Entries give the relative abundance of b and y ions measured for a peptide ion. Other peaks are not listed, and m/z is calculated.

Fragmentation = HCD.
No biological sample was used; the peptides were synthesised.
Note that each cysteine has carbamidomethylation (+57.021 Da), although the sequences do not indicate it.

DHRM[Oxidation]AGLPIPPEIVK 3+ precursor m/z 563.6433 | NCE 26
147.113 ... 2 "y1"
246.181 ... 1 "y2"
253.093 ... 1 "b2"
314.137 ... 1 "b5²⁺"
341.710 ... 26 "y6²⁺"
342.648 ... 18 "b6²⁺"
359.265 ... 1 "y3"
399.190 ... 50 "b7²⁺"
446.779 ... 21 "y8²⁺"
447.716 ... 38 "b8²⁺"
488.308 ... 1 "y4"
503.321 ... 1 "y9²⁺"
504.258 ... 24 "b9²⁺"
552.785 ... 1 "b10²⁺"
585.361 ... 5 "y5"
627.267 ... 1 "b5"
665.832 ... 1 "b12²⁺"
682.413 ... 100 "y6"
684.288 ... 7 "b6"
718.918 ... 2 "y13²⁺"
722.374 ... 1 "b13²⁺"
795.497 ... 6 "y7"
797.372 ... 48 "b7"
892.550 ... 38 "y8"
1007.509 ... 6 "b9"

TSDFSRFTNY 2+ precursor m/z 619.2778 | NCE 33
182.081 ... 24 "y1"
189.087 ... 35 "b2"
296.124 ... 11 "y2"
304.114 ... 23 "b3"
347.661 ... 1 "b6²⁺"
397.172 ... 2 "y3"
451.182 ... 1 "b4"
544.240 ... 1 "y4"
694.315 ... 17 "b6"
700.341 ... 11 "y5"
787.373 ... 53 "y6"
841.384 ... 12 "b7"
934.442 ... 64 "y7"
942.432 ... 18 "b8"
1049.469 ... 100 "y8"
1056.474 ... 24 "b9"
1136.501 ... 27 "y9"

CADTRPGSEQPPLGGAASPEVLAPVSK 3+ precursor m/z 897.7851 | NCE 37
147.113 ... 10 "y1"
232.075 ... 12 "b2"
234.145 ... 48 "y2"
333.213 ... 2 "y3"
347.102 ... 8 "b3"
430.266 ... 100 "y4"
470.279 ... 2 "y9²⁺"
487.703 ... 2 "b9²⁺"
501.303 ... 26 "y5"
551.733 ... 18 "b10²⁺"
600.259 ... 9 "b11²⁺"
604.251 ... 23 "b5"
614.387 ... 15 "y6"
648.786 ... 3 "b12²⁺"
713.456 ... 10 "y7"
762.349 ... 3 "b15²⁺"
795.448 ... 18 "y17²⁺"
845.357 ... 3 "b8"
939.551 ... 24 "y9"
974.400 ... 41 "b9"
1026.583 ... 9 "y10"
1097.620 ... 4 "y11"
1102.458 ... 84 "b10"
1282.700 ... 8 "y14"

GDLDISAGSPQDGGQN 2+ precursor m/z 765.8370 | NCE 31
133.061 ... 21 "y1"
173.056 ... 8 "b2"
261.119 ... 5 "y2"
286.140 ... 21 "b3"
375.162 ... 4 "y4"
401.167 ... 57 "b4"
490.189 ... 10 "y5"
514.251 ... 14 "b5"
618.248 ... 3 "y6"
672.320 ... 5 "b7"
715.301 ... 100 "y7"
802.333 ... 9 "y8"
816.373 ... 7 "b9"
859.354 ... 10 "y9"
930.391 ... 5 "y10"
1017.423 ... 13 "y11"